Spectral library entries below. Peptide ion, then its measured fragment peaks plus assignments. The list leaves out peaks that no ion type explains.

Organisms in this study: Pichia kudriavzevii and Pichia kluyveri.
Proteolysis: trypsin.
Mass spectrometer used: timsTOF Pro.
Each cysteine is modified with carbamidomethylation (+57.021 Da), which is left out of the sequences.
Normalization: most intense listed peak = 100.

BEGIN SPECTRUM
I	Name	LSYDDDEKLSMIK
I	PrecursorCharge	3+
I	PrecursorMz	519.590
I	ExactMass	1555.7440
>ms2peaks
722.34 100 (y12^2)
678.82 86 (y11^2)
591.35 26 (y5)
719.45 22 (y6)
597.29 22 (y10^2)
478.27 15 (y4)
1193.57 15 (y10)
848.49 14 (y7)
539.77 14 (y9^2)
963.52 12 (y8)
713.33 12 (y12-H2O^2)
223.11 10 (SY-CO internal)
1078.54 8 (y9)
482.26 6 (y8^2)
669.82 5 (y11-H2O^2)
251.10 4 (SY internal)
530.77 3 (y9-H2O^2)
475.13 3 (DDDE internal)
END SPECTRUM
Assignment confidence: secure

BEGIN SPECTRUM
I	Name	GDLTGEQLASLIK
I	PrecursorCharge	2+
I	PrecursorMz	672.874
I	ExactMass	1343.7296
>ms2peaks
958.56 100 (y9)
1059.61 49 (y10)
772.49 38 (y7)
663.87 29 (prec-H2O^2)
531.35 28 (y5)
901.54 27 (y8)
387.19 23 (b4)
530.31 23 (y10^2)
644.44 23 (y6)
460.31 19 (y4)
586.85 17 (y11^2)
369.18 10 (b4-H2O)
577.84 9 (y11-H2O^2)
286.14 9 (b3)
573.25 9 (b6)
755.47 8 (y7-NH3)
814.40 8 (b8)
885.43 7 (b9)
701.31 7 (b7)
555.24 6 (b6-H2O)
940.55 6 (y9-H2O)
444.21 5 (b5)
416.18 5 (TGEQ internal)
1041.59 5 (y10-H2O)
373.28 4 (y3)
1198.63 4 (b12)
359.20 3 (a4)
END SPECTRUM
Assignment confidence: secure

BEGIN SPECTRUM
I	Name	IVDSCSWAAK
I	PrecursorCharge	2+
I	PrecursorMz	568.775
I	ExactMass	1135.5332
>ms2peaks
924.39 100 (y8)
1023.46 26 (y9)
809.36 22 (y7)
722.33 10 (y6)
562.30 7 (y5)
512.23 4 (y9^2)
328.19 3 (b3)
906.38 3 (y8-H2O)
475.27 3 (y4)
289.19 2 (y3)
1005.45 2 (y9-H2O)
559.77 1 (prec-H2O^2)
503.23 1 (y9-H2O^2)
END SPECTRUM
Assignment confidence: secure